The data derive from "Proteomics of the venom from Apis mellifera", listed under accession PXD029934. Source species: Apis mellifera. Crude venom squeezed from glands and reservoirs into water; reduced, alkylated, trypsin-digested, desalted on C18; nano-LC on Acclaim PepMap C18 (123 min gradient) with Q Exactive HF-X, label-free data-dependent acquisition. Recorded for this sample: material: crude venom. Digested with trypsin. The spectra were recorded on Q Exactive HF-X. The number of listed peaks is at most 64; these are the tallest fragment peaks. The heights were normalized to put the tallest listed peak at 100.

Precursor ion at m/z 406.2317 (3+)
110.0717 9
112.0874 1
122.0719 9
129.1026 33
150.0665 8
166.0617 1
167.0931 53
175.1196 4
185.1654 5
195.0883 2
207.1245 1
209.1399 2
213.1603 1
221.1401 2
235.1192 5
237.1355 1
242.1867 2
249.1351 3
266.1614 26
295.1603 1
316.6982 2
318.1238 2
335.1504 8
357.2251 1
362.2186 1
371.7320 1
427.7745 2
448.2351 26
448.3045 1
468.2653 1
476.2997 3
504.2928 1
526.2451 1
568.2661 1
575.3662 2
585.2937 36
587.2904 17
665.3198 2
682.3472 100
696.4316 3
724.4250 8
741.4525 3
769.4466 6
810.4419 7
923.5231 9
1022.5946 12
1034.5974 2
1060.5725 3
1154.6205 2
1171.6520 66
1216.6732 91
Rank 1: (cam)-HVIKPHIC(cam)R
How sure: favoured, 70%
Could also be: H(cam)VIKPHIC(cam)R, outside chance, 20%
Localization is not certain.
Precursor neutral mass: 1215.673 Da
Fragment matches under the best match: 682.3472 (y5), 1216.6732 (prec), 167.0931 (a1), 585.2937 (y4), 266.1614 (a2), 448.2351 (y3), 1022.5946 (y8), 923.5231 (y7), 110.0717 (Imm-H), 335.1504 (y2), 810.4419 (y6), 769.4466 (b6), 185.1654 (internal-VI-CO), 235.1192 (internal-PH), 175.1196 (y1), 741.4525 (a6), 476.2997 (internal-IKPH), 242.1867 (internal-IK), 316.6982 (b5 2+), 665.3198 (y5-NH3), 195.0883 (b1), 318.1238 (y2-NH3), 112.0874 (Imm-R-NH3), 568.2661 (y4-NH3), 207.1245 (internal-PH-CO), 213.1603 (internal-VI)